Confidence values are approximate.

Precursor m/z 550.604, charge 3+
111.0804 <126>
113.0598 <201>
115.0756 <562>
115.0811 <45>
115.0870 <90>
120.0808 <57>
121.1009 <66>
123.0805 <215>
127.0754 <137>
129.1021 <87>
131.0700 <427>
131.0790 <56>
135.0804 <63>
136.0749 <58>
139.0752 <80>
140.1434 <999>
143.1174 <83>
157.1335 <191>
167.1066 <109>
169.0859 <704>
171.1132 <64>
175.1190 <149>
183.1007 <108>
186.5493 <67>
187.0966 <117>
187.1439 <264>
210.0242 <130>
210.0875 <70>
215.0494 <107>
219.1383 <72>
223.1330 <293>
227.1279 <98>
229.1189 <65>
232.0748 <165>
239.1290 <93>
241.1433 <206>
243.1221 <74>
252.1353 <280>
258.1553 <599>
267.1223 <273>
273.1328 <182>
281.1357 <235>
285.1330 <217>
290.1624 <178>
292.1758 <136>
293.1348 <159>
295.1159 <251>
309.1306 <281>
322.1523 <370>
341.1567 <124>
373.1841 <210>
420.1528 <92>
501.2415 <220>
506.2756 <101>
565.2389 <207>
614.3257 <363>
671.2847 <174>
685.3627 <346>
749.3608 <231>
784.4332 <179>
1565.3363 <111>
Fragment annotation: 175.1190 y1, 322.1523 y2, 565.2389 y4, 749.3608 y6, 232.0748 b2, 420.1528 b4, 258.1553 y2-CH4SO, 373.1841 y3-CH4SO, 210.0875 y3-H2O^2+, 501.2415 y4-CH4SO, 614.3257 y5-CH4SO, 685.3627 y6-CH4SO, 784.4332 y7-CH4SO, 671.2847 b7-H2O
Top candidate: AC(+57.02)STPATLVALQDM(+15.99)R, 90%
Elemental formula: C67H116N20O24S2
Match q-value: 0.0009
Taxon: Synechococcus sp.
Neutral mass: 1648.790 Da

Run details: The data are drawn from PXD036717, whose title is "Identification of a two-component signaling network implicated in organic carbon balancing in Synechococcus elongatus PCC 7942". The sample derives from Synechococcus elongatus PCC 7942 = FACHB-805. APEX2 proximity labeling with biotin phenol and H2O2, streptavidin enrichment, SDS-PAGE, in-gel trypsin digestion; nanoLC C18 with Easy-nLC 1000, Q Exactive, top-15 DDA with HCD. Sample conditions: strain: PCC 7942; material: cells; genotype: sucrose export strain (CscB-SPS); extract: streptavidin-enriched biotinylated proteins; comparison: ManS-APEX2 bait versus parent strain without fusion. For digestion, trypsin was used. Measured on Q Exactive. The software merged each recognised isotope cluster into one peak at charge 1.